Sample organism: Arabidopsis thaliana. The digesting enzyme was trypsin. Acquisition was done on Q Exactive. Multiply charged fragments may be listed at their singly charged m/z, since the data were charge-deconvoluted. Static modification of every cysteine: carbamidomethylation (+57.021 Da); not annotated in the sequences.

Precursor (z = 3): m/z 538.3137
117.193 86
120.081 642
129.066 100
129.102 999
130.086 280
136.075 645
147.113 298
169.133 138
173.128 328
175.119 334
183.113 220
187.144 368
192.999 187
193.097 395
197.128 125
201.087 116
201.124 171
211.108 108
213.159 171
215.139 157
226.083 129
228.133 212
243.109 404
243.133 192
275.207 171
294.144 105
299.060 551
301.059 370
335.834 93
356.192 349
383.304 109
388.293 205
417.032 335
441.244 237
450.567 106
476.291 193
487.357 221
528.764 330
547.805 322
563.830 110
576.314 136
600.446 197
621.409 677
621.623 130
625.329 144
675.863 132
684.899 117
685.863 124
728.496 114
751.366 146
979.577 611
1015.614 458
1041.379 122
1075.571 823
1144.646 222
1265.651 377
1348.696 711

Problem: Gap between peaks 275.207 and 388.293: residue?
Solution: Taking the difference yields 113.086, in agreement with leucine or isoleucine (L/I), residue mass 113.084.

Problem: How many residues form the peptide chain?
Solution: The peptide has 14 residues.

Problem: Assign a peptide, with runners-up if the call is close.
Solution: {"INQLEAESQIVIKK": "99%"}

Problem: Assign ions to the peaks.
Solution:
| m/z | ion |
|---|---|
| 129.102 | y1-18 |
| 130.086 | y1-17 |
| 147.113 | y1 |
| 211.108 | b2-17 |
| 228.133 | b2 |
| 275.207 | y2 |
| 356.192 | b3 |
| 388.293 | y3 |
| 487.357 | y4 |
| 563.830 | y10-18^2+ |
| 600.446 | y5 |
| 684.899 | y12-17^2+ |
| 728.496 | y6 |
| 1015.614 | y9 |
| 1144.646 | y10 |